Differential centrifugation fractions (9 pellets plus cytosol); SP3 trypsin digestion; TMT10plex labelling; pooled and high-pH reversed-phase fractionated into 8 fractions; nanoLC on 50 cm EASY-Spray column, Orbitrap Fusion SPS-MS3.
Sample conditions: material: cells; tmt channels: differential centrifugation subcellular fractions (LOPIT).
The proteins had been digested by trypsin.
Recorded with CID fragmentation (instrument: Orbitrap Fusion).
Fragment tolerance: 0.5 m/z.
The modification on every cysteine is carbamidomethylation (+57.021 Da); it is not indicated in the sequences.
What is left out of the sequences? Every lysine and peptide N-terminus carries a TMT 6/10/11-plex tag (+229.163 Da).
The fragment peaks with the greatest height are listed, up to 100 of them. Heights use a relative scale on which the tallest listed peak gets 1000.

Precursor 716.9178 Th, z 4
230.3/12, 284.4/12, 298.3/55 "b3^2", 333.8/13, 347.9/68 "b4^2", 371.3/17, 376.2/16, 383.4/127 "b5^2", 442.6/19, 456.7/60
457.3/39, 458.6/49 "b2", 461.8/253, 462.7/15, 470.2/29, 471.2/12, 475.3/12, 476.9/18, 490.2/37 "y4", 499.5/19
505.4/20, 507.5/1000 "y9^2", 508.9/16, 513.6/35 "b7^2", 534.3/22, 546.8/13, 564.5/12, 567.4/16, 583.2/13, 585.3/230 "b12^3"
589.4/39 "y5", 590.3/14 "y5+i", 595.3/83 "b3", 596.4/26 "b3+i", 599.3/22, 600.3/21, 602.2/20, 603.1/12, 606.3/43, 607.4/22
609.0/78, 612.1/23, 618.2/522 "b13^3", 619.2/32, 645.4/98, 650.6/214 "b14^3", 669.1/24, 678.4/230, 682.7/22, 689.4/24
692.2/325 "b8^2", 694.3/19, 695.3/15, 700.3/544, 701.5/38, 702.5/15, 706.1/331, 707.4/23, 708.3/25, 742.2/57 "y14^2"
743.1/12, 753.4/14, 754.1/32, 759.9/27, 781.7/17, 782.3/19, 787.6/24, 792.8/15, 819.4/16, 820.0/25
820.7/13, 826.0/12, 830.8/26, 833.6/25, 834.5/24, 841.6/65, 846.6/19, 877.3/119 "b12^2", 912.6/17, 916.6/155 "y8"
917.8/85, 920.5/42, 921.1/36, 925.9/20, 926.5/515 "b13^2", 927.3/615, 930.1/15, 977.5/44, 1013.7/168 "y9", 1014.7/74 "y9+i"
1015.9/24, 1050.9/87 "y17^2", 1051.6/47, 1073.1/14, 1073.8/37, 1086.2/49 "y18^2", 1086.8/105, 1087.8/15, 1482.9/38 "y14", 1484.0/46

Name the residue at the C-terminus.
R (arginine).

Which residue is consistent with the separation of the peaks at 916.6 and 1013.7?
Taking the difference yields 97.1, in agreement with proline (P), residue mass 97.1.

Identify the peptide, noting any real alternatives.
VEHVAFLKPTGDVPPVMVTLTR
Assignment confidence: 99%